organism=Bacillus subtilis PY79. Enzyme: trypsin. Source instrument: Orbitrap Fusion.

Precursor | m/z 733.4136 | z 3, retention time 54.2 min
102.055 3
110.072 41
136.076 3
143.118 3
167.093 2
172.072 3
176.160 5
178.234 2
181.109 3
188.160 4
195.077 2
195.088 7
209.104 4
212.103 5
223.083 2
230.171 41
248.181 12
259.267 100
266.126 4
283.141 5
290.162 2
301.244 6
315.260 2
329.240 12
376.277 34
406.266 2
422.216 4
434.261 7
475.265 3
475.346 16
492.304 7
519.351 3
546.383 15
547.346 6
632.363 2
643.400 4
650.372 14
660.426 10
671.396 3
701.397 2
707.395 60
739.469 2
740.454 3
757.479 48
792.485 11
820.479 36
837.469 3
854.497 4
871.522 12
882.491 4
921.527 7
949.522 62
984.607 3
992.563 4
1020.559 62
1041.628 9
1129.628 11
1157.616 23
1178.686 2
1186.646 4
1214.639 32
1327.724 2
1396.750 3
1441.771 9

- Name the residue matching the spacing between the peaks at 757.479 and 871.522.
  The spacing of 114.043 matches asparagine (N), whose residue mass is 114.043.

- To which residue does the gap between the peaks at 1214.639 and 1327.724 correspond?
  Gap 113.085: leucine or isoleucine (L/I), residue mass 113.084.

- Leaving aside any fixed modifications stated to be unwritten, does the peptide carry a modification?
  Yes, a TMT 6/10/11-plex tag on the N-terminus and a TMT 6/10/11-plex tag on K17.

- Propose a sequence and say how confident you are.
  [TMT6plex]-VYSAGIEAHGLNPNAVK[TMT6plex] (confidence 99%)

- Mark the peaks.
  b7+ 949.522, b8+ 1020.559, b5+ 707.395, y5+ 757.479, imm(H) 110.072, tag ion 230.171, b6+ 820.479, y1+ 376.277, b10+ 1214.639, b9+ 1157.616, y2+ 475.346, y3+ 546.383, b4+ 650.372, y6+ 871.522, b1+ 329.240, a6+ 792.485, a9+ 1129.628, y4+ 660.426, b12+ 1441.771, y8+ 1041.628, b2+ 492.304, a7+ 921.527, internal HG 195.088, a1+ 301.244, internal PNA 283.141, internal NP 212.103, a8+ 992.563, internal AHG 266.126, y4-NH3+ 643.400, a10+ 1186.646, internal HGLN 422.216, y6-NH3+ 854.497, internal AH 209.104, imm(Y) 136.076, y7+ 984.607, internal AH-CO 181.109, imm(E) 102.055, y5-NH3+ 740.454, y9+ 1178.686, b4-H2O+ 632.363, b11+ 1327.724, internal HG-CO 167.093